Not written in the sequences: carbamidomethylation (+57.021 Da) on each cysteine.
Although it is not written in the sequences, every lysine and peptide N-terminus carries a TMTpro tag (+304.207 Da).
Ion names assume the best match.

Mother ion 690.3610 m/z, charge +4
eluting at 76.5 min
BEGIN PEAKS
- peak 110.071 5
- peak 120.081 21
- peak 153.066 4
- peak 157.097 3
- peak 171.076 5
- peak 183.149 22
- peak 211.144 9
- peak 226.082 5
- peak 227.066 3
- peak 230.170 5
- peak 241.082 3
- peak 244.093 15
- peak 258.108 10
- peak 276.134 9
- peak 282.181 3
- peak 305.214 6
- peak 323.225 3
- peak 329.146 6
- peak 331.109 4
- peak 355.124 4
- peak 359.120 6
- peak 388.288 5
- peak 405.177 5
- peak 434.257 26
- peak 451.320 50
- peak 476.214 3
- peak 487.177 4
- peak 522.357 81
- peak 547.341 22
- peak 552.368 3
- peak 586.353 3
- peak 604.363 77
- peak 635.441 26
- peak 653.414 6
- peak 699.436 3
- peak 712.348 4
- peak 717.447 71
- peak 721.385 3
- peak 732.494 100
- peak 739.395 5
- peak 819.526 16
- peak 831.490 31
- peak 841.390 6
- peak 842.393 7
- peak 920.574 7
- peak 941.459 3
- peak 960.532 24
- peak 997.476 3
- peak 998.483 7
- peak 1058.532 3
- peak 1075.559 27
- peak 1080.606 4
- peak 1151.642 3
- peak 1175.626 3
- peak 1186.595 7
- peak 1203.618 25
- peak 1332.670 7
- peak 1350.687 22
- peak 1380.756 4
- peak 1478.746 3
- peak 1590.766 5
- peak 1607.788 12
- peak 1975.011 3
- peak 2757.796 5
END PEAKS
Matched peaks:
y1 451.320
y2 522.357
y3 635.441
y4 732.494
y5 819.526
y6 920.574
y7 1080.606
y8 1151.642
b1 434.257
b2 547.341
b3 604.363
b4 717.447
b5 831.490
b6 960.532
b7 1075.559
b8 1203.618
b9 1350.687
b10 1478.746
b11 1607.788
b3-H2O 586.353
b4-H2O 699.436
b7-NH3 1058.532
b8-NH3 1186.595
b9-H2O 1332.670
b11-NH3 1590.766
a8 1175.626
PL-CO internal 183.149
PL internal 211.144
NE-H2O internal 226.082
NE internal 244.093
QE internal 258.108
QF internal 276.134
PLA internal 282.181
QEA internal 329.146
NED internal 359.120
FQE internal 405.177
FQEA internal 476.214
NEDQ internal 487.177
immonium F 120.081
intact tag 305.214
Peptide call: EIGINEDQFQEACTSPLAK (0.99)
Molecular formula: C107[13C]14H194N26[15N]4O40S; Precursor error: +0.3 ppm; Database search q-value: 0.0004; Precursor neutral mass: 2757.415 Da; Order not shown by the fragments: none

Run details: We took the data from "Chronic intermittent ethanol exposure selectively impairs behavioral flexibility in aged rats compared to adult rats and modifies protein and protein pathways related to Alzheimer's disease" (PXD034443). Species of origin: Rattus norvegicus. Conditions of this sample: material: hippocampus; time: young adult (8 weeks old at start); tmt mix: ethanol gavage and water gavage rats; fraction: 18. Proteins were digested with trypsin. Recorded on Q Exactive HF.